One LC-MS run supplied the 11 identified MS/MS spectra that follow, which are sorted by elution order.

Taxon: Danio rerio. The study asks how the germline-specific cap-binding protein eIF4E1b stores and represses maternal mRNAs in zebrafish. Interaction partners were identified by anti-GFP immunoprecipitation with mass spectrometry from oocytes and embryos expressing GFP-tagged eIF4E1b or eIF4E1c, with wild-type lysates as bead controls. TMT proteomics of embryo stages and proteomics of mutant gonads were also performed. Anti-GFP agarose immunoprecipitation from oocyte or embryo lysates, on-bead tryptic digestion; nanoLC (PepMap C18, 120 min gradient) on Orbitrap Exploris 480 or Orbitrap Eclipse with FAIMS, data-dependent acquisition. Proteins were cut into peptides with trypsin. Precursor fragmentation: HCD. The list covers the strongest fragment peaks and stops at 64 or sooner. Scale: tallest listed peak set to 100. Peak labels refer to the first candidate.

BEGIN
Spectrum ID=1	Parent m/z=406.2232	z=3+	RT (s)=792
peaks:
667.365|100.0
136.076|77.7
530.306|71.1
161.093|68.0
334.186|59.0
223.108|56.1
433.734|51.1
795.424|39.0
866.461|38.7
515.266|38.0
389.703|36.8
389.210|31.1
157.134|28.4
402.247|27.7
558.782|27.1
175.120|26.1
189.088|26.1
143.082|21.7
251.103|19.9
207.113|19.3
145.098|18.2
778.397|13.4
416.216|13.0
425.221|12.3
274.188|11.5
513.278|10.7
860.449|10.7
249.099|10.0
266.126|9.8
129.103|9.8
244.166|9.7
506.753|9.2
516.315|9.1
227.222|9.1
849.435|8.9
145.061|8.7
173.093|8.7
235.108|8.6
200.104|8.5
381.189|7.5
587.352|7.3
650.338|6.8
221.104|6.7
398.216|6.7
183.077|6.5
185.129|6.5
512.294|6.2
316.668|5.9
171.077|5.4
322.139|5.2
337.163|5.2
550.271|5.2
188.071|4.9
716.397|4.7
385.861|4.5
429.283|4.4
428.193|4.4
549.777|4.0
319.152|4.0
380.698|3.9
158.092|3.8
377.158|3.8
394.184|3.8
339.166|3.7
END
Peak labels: 244.166 (y2) | 429.283 (y4) | 516.315 (y5) | 587.352 (y6) | 716.397 (y7) | 860.449 (y9) | 185.129 (b2) | 129.103 (y1-H2O) | 157.134 (a2)
Putative peptide: ALTAGSEASGKPK - fairly confident, 90%
Further peaks fit a co-eluting peptide: TSYAQHQQVR (3+), giving 175.120 (y1) | 189.088 (b2) | 274.188 (y2) | 402.247 (y3) | 530.306 (y4) | 667.365 (y5) | 795.424 (y6) | 866.461 (y7)

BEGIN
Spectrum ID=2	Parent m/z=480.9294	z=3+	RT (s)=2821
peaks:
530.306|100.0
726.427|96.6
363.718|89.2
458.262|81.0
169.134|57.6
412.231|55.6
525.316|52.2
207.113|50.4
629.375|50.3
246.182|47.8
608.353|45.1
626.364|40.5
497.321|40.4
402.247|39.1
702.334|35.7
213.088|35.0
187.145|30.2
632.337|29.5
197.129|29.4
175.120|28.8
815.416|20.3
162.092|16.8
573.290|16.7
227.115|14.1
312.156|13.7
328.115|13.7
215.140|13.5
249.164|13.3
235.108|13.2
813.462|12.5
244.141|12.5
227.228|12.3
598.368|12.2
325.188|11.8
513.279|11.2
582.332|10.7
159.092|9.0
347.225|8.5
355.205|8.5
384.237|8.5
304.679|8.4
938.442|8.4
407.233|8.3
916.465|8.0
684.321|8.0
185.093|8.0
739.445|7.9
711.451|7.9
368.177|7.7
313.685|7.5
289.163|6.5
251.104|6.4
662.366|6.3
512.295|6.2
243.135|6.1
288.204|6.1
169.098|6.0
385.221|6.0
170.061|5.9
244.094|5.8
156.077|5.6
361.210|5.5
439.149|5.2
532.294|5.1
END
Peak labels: 246.182 (y2) | 361.210 (y3) | 458.262 (y4) | 573.290 (y5) | 702.334 (y6) | 815.416 (y7) | 916.465 (y8) | 244.141 (b2) | 412.231 (b4) | 525.316 (b5) | 626.364 (b6) | 313.685 (b6 2+) | 739.445 (b7) | 684.321 (y6-H2O) | 227.115 (b2-NH3) | 608.353 (b6-H2O) | 304.679 (b6-H2O 2+) | 384.237 (a4) | 497.321 (a5) | 598.368 (a6) | 711.451 (a7) | 312.156 (int PDV) | 328.115 (int DPD)
Putative peptide: SRPAITLEDPDVK - confident, 99%

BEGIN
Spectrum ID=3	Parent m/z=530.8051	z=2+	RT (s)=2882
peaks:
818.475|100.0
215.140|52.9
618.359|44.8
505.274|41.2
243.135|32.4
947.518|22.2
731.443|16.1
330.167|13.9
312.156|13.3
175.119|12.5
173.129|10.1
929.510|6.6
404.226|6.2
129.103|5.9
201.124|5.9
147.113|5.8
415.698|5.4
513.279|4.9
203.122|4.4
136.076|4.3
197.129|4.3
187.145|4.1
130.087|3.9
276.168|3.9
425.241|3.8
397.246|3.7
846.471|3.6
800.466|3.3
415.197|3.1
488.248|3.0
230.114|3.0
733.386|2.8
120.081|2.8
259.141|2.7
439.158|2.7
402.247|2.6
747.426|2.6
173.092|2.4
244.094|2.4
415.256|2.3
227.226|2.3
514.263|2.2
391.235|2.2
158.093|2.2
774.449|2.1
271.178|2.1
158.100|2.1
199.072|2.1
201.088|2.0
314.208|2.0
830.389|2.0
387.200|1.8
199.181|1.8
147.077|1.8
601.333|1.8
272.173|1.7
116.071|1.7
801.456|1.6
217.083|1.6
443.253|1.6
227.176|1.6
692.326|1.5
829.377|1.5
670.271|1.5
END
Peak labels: 175.119 (y1) | 276.168 (y2) | 404.226 (y3) | 505.274 (y4) | 618.359 (y5) | 731.443 (y6) | 818.475 (y7) | 947.518 (y8) | 243.135 (b2) | 330.167 (b3) | 443.253 (b4) | 158.093 (y1-NH3) | 259.141 (y2-NH3) | 387.200 (y3-NH3) | 488.248 (y4-NH3) | 601.333 (y5-NH3) | 800.466 (y7-H2O) | 801.456 (y7-NH3) | 929.510 (y8-H2O) | 312.156 (b3-H2O) | 425.241 (b4-H2O) | 215.140 (a2) | 415.256 (a4) | 173.129 (int SL-CO) | 199.072 (int ES-H2O) | 199.181 (int LI-CO) | 201.124 (int SL) | 217.083 (int ES) | 227.176 (int LI) | 230.114 (int TQ) | 314.208 (int SLI)
Putative peptide: LESLITQTR - confident, 99%

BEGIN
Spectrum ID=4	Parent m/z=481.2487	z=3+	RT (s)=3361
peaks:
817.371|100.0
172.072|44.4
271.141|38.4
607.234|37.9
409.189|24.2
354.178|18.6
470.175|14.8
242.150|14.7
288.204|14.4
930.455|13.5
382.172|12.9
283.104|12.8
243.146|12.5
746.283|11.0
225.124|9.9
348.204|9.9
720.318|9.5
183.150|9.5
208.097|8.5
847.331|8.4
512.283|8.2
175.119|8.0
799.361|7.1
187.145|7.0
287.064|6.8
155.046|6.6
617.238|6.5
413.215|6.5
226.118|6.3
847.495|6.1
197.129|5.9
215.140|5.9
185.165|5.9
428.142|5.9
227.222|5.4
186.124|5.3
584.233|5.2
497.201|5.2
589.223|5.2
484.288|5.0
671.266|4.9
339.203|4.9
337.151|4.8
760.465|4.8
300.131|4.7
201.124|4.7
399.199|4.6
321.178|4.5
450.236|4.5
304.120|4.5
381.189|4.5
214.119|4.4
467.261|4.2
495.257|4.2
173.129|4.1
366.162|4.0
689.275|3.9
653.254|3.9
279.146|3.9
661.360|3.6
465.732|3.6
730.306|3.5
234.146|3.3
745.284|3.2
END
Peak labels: 234.146 (y2) | 321.178 (y3) | 470.175 (y4) | 607.234 (y5) | 304.120 (y5 2+) | 720.318 (y6) | 817.371 (y7) | 409.189 (y7 2+) | 930.455 (y8) | 465.732 (y8 2+) | 242.150 (b2) | 413.215 (b4) | 512.283 (b5) | 589.223 (y5-H2O) | 799.361 (y7-H2O) | 225.124 (b2-NH3) | 495.257 (b5-NH3) | 484.288 (a5) | 172.072 (int GN) | 186.124 (int NV-CO) | 214.119 (int NV) | 271.141 (int GNV) | 287.064 (int HC[+45.9877]) | 300.131 (int QGN) | 348.204 (int PIH) | 399.199 (int QGNV) | 497.201 (int PIHC[+45.9877]) | 584.233 (int PIHC[+45.9877]S) | 671.266 (int PIHC[+45.9877]SS)
Putative peptide: LQGNVIPIHC[+45.9877]SSK - fairly confident, 90%

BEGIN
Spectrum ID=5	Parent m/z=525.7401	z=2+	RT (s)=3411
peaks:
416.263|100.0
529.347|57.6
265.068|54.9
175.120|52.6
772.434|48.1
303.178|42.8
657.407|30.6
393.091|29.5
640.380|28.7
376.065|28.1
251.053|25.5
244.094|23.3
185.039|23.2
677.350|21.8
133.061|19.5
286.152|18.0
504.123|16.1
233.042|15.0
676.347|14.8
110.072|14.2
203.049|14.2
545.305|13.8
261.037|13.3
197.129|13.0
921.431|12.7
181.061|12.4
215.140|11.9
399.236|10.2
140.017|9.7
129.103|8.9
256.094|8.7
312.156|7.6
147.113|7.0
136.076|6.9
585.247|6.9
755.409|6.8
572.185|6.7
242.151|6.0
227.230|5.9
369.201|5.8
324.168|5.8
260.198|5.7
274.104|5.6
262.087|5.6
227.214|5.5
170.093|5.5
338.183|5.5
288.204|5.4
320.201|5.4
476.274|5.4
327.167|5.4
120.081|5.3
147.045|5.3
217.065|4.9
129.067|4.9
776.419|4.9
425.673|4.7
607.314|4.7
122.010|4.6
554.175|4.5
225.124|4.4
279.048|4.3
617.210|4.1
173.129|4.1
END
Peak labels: 175.120 (y1) | 303.178 (y2) | 416.263 (y3) | 529.347 (y4) | 657.407 (y5) | 772.434 (y6) | 921.431 (y7) | 279.048 (b2) | 286.152 (y2-NH3) | 399.236 (y3-NH3) | 640.380 (y5-NH3) | 755.409 (y6-NH3) | 261.037 (b2-H2O) | 376.065 (b3-H2O) | 504.123 (b4-H2O) | 617.210 (b5-H2O) | 251.053 (a2) | 242.151 (int QI) | 244.094 (int DQ) | 393.091 (int C[+45.9877]DQ)
Putative peptide: EC[+45.9877]DQILQR - fairly confident, 90%

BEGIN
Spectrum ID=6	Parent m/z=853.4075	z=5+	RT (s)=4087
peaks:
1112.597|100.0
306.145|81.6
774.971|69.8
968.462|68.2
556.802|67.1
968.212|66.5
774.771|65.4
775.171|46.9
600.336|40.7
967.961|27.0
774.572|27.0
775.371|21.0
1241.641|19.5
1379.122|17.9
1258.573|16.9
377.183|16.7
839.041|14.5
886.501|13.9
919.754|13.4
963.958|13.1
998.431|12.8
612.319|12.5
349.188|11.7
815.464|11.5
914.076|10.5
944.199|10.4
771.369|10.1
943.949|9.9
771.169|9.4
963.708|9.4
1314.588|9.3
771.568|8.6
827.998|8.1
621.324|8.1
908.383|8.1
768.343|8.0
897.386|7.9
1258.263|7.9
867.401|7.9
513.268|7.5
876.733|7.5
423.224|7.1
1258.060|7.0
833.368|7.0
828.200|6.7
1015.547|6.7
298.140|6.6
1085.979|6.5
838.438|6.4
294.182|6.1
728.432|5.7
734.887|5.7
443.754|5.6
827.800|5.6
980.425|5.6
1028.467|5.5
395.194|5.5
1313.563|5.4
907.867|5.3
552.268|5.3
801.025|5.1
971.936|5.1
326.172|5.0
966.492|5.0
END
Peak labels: 600.336 (y5) | 728.432 (y6) | 815.464 (y7) | 886.501 (y8) | 443.754 (y8 2+) | 1015.547 (y9) | 1112.597 (y10) | 556.802 (y10 2+) | 1241.641 (y11) | 621.324 (y11 2+) | 734.887 (y13 2+) | 395.194 (b4) | 612.319 (y11-H2O 2+) | 306.145 (b3-H2O) | 377.183 (b4-H2O) | 294.182 (int PPV) | 298.140 (int PEA) | 326.172 (int PVE) | 423.224 (int PPVE) | 513.268 (int PEASK) | 552.268 (int PPVEE)
Putative peptide: EPPAPPVEETDETWEEKEDKLDTENIEPEASKPVEQK - fairly confident, 90%

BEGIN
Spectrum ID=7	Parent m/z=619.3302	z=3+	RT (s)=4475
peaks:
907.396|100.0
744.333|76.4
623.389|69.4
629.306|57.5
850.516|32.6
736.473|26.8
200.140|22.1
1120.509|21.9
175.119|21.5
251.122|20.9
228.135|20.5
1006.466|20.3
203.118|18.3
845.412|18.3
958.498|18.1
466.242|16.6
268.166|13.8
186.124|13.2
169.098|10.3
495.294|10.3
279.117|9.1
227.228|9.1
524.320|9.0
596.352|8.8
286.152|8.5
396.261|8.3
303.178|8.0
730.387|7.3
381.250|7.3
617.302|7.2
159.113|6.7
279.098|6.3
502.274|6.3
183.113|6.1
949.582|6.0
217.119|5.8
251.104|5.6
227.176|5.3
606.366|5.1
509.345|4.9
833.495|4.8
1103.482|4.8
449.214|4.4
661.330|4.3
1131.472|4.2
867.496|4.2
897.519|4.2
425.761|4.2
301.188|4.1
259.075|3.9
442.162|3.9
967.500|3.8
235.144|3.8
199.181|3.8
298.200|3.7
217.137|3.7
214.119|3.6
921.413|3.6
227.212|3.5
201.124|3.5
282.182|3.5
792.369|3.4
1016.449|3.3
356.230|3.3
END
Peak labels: 175.119 (y1) | 303.178 (y2) | 466.242 (y3) | 629.306 (y4) | 744.333 (y5) | 907.396 (y6) | 1006.466 (y7) | 1120.509 (y8) | 617.302 (y9 2+) | 228.135 (b2) | 356.230 (b3) | 524.320 (b5) | 623.389 (b6) | 736.473 (b7) | 850.516 (b8) | 425.761 (b8 2+) | 949.582 (b9) | 286.152 (y2-NH3) | 449.214 (y3-NH3) | 1103.482 (y8-NH3) | 606.366 (b6-NH3) | 833.495 (b8-NH3) | 200.140 (a2) | 169.098 (int PA) | 186.124 (int NV-CO) | 214.119 (int NV) | 251.104 (int YD-CO) | 268.166 (int PAV) | 279.098 (int YD) | 381.250 (int PAVI) | 396.261 (int KPAV) | 442.162 (int YDY) | 495.294 (int PAVIN)
Putative peptide: NLKPAVINVYDYYQR - confident, 99%

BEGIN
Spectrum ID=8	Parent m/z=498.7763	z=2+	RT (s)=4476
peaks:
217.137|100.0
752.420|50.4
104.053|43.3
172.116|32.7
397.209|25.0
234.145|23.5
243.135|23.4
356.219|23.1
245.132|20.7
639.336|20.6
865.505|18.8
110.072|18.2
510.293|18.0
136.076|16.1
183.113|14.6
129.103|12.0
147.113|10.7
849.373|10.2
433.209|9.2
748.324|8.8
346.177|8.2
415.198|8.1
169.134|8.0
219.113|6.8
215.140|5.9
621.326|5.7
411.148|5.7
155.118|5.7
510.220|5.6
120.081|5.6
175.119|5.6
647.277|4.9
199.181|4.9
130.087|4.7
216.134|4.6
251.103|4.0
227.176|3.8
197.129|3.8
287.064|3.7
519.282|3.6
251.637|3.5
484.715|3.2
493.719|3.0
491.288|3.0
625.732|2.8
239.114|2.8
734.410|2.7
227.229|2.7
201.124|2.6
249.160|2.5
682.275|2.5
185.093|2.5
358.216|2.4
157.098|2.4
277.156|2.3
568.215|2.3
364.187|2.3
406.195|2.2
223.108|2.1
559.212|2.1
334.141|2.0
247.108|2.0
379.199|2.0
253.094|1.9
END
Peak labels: 147.113 (y1) | 234.145 (y2) | 397.209 (y3) | 510.293 (y4) | 639.336 (y5) | 752.420 (y6) | 865.505 (y7) | 245.132 (b2) | 358.216 (b3) | 129.103 (y1-H2O) | 130.087 (y1-NH3) | 216.134 (y2-H2O) | 379.199 (y3-H2O) | 621.326 (y5-H2O) | 734.410 (y6-H2O) | 217.137 (a2) | 199.181 (int LL-CO) | 215.140 (int LE-CO) | 223.108 (int YS-CO) | 227.176 (int LL) | 243.135 (int LE) | 249.160 (int LY-CO) | 251.103 (int YS) | 277.156 (int LY) | 346.177 (int LYS-H2O) | 356.219 (int LLE) | 364.187 (int LYS) | 406.195 (int ELY) | 519.282 (int LELY) | 104.053 (Imm-M) | 136.076 (Imm-Y)
Putative peptide: MLLELYSK - confident, 99%

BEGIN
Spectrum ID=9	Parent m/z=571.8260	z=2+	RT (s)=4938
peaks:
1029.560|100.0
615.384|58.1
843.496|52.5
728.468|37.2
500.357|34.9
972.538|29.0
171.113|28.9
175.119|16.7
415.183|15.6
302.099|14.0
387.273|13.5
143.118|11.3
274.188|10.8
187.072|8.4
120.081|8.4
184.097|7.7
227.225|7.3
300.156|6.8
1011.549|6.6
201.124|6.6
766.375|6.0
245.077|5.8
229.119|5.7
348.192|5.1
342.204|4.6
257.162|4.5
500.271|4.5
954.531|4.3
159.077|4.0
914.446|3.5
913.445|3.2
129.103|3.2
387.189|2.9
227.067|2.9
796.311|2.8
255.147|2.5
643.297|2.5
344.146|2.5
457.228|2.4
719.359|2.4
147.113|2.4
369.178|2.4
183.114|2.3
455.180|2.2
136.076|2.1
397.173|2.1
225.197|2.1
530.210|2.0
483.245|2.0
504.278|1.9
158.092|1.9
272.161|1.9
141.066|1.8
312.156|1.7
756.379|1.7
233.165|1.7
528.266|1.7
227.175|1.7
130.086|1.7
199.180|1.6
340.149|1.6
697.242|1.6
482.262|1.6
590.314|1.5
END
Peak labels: 175.119 (y1) | 274.188 (y2) | 387.273 (y3) | 500.357 (y4) | 615.384 (y5) | 728.468 (y6) | 843.496 (y7) | 972.538 (y8) | 1029.560 (y9) | 171.113 (b2) | 300.156 (b3) | 415.183 (b4) | 528.266 (b5) | 643.297 (b6) | 756.379 (b7) | 158.092 (y1-NH3) | 257.162 (y2-NH3) | 954.531 (y8-H2O) | 1011.549 (y9-H2O) | 397.173 (b4-H2O) | 143.118 (a2) | 272.161 (a3) | 387.189 (a4) | 500.271 (a5) | 159.077 (int GE-CO) | 187.072 (int GE) | 199.180 (int LI-CO) | 201.124 (int DI-CO) | 227.067 (int ED-H2O) | 227.175 (int LI) | 229.119 (int DI) | 245.077 (int ED) | 302.099 (int GED) | 342.204 (int IDL) | 344.146 (int DID) | 457.228 (int DIDL)
Putative peptide: LGEDIDLIVR - confident, 99%

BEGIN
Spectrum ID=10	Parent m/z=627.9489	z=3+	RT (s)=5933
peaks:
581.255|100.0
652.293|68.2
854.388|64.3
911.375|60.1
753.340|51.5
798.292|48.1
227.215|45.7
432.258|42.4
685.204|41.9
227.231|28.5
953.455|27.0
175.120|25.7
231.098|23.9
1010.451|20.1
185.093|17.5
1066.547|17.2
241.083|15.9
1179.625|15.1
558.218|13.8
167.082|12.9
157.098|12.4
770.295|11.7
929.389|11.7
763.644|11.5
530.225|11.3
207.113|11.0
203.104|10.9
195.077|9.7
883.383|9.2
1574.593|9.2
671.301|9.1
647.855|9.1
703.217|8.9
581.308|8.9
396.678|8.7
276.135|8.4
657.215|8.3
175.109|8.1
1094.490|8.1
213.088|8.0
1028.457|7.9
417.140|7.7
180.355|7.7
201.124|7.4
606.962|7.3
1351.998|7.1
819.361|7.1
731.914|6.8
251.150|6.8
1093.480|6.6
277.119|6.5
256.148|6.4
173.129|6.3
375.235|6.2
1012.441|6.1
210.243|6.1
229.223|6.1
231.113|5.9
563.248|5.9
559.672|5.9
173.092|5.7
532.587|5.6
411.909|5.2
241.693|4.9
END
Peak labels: 175.120 (y1) | 375.235 (y3) | 432.258 (y4) | 581.255 (y5) | 652.293 (y6) | 753.340 (y7) | 854.388 (y8) | 953.455 (y9) | 1066.547 (y10) | 1179.625 (y11) | 703.217 (b6) | 929.389 (b8) | 1028.457 (b9) | 563.248 (y5-H2O) | 581.308 (y11-H2O 2+) | 241.083 (b2-H2O) | 685.204 (b6-H2O) | 798.292 (b7-H2O) | 911.375 (b8-H2O) | 1010.451 (b9-H2O) | 231.098 (a2) | 173.092 (int TA) | 173.129 (int VT-CO) | 175.109 (int TT-CO) | 185.093 (int TT-H2O) | 201.124 (int VT) | 203.104 (int TT) | 251.150 (int HL)
Putative peptide: EEGC[+45.9877]THLLVTTAC[+45.9877]GSLR - fairly confident, 90%

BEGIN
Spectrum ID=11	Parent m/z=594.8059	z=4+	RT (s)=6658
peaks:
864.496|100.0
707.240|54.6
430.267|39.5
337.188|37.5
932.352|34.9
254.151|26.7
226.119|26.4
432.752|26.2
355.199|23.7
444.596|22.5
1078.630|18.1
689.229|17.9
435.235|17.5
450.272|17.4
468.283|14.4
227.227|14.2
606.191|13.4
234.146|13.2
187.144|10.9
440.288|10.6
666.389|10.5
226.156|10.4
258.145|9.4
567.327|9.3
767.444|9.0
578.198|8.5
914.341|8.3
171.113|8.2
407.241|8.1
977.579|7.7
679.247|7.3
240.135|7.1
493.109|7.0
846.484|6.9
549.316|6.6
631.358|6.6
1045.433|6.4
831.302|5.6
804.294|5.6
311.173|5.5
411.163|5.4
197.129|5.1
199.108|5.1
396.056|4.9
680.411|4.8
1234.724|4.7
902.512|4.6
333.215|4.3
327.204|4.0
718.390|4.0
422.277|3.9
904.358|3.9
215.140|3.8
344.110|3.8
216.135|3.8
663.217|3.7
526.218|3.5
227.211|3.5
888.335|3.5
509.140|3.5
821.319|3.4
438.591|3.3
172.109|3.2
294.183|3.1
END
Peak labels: 234.146 (y2) | 333.215 (y3) | 430.267 (y4) | 567.327 (y5) | 680.411 (y6) | 767.444 (y7) | 864.496 (y8) | 432.752 (y8 2+) | 977.579 (y9) | 1078.630 (y10) | 1234.724 (y12) | 666.389 (y13 2+) | 444.596 (y13 3+) | 199.108 (b2) | 707.240 (b6) | 804.294 (b7) | 932.352 (b8) | 1045.433 (b9) | 216.135 (y2-H2O) | 549.316 (y5-H2O) | 846.484 (y8-H2O) | 689.229 (b6-H2O) | 914.341 (b8-H2O) | 171.113 (a2) | 679.247 (a6) | 904.358 (a8) | 187.144 (int TI-CO) | 197.129 (int PV) | 215.140 (int TI) | 226.119 (int PQ) | 240.135 (int GVT-H2O) | 254.151 (int PGV) | 258.145 (int GVT) | 344.110 (int PPC[+45.9877]) | 355.199 (int PGVT) | 396.056 (int PC[+45.9877]C[+45.9877]) | 435.235 (int PSLH) | 468.283 (int PGVTI) | 493.109 (int PPC[+45.9877]C[+45.9877]) | 509.140 (int PC[+45.9877]C[+45.9877]L) | 606.191 (int PPC[+45.9877]C[+45.9877]L) | 631.358 (int PSLHPV)
Putative peptide: TPPC[+45.9877]C[+45.9877]LPQIPGVTIPSLHPVSK - fairly confident, 90%